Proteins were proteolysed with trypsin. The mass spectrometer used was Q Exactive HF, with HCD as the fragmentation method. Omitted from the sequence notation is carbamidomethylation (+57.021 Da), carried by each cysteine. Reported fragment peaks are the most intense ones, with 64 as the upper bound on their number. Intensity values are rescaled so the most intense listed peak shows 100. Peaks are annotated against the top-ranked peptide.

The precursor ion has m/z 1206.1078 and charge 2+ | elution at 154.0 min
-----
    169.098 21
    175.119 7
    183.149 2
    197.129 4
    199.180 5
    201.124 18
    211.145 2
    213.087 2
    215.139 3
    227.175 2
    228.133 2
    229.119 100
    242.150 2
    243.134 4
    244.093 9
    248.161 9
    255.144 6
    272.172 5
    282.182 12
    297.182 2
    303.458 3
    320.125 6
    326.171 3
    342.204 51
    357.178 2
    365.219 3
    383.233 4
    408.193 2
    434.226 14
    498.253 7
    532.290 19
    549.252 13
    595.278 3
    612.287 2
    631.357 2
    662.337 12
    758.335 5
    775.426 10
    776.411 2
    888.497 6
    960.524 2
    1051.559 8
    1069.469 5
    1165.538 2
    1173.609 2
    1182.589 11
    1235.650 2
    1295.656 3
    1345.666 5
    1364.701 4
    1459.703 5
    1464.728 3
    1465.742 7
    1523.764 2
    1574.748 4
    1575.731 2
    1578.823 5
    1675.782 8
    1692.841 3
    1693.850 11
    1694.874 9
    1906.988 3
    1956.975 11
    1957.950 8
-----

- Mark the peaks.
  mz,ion
248.161,y2
434.226,y4
549.252,y5
662.337,y6
775.426,y7
888.497,y8
1051.559,y9
1182.589,y10
1345.666,y11
1459.703,y12
1574.748,y13
1675.782,y14
1956.975,y17
229.119,b2
342.204,b3
1523.764,b13
201.124,a2
169.098,int PA
183.149,int LP-CO
197.129,int LT-H2O
199.180,int LL-CO
211.145,int LP
215.139,int LT
227.175,int LL
243.134,int EL
282.182,int LPA
408.193,int MYL
498.253,int PALTD

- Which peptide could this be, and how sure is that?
  VELLPALTDNYMYLIIDGETK
Assignment confidence: firm, 99%
Close rivals: nothing close

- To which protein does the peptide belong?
  Hydroxyacylglutathione hydrolase, mitochondrial (IGFALS, A0ABI7WDT4), residues 52 to 72.

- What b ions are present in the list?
  b2, b3 and b13.

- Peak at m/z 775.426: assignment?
  m/z 775.426 is assigned as y7, that is, the last 7 residues (IIDGETK), charge 1+.

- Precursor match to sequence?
  -13.7 ppm, based on a calculated m/z of 1206.1244.